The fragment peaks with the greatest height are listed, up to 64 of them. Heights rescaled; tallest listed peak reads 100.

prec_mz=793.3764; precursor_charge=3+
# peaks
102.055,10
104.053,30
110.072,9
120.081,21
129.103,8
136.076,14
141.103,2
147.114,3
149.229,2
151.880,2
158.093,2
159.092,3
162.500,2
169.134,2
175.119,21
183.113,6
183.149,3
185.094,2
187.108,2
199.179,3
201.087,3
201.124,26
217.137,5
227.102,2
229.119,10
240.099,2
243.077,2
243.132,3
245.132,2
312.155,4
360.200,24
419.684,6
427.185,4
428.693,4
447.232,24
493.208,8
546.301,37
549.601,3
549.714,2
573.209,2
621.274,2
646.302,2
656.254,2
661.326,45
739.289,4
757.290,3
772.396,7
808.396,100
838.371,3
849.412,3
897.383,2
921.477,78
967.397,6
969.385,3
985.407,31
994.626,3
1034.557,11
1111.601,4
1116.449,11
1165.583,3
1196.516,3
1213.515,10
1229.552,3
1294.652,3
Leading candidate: EVPVDDDNTVEMIIFDVSGQR
Match confidence: 99%
Runners-up: n/a
Mods: none
Error: -1.4 ppm
Cleavages seen: 12 of 20
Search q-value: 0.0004
Observed mass: 2377.107 Da
Residues whose order the peaks leave open: E1-V2, P3-T9, G19-Q20
Fragment matches: 102.055 a1+, 104.053 immonium M, 120.081 immonium F, 158.093 y1-NH3+, 175.119 y1+, 187.108 VS internal, 201.124 a2+, 217.137 MI-CO internal, 229.119 b2+, 245.132 MI internal, 312.155 PVD internal, 360.200 y3+, 427.185 PVDD internal, 447.232 y4+, 546.301 y5+, 656.254 PVDDDN internal, 661.326 y6+, 808.396 y7+, 921.477 y8+, 967.397 b9-H2O+, 985.407 b9+, 1034.557 y9+, 1213.515 b11+, 1294.652 y11+

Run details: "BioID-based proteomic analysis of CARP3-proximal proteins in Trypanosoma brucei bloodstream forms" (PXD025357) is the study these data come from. Taxonomy: Trypanosoma brucei. Sample conditions: material: cells; time: bloodstream form. Enzyme: trypsin. Instrument for these spectra: Q Exactive. Where isotope peaks gave a fragment's charge, it was converted to its singly charged m/z.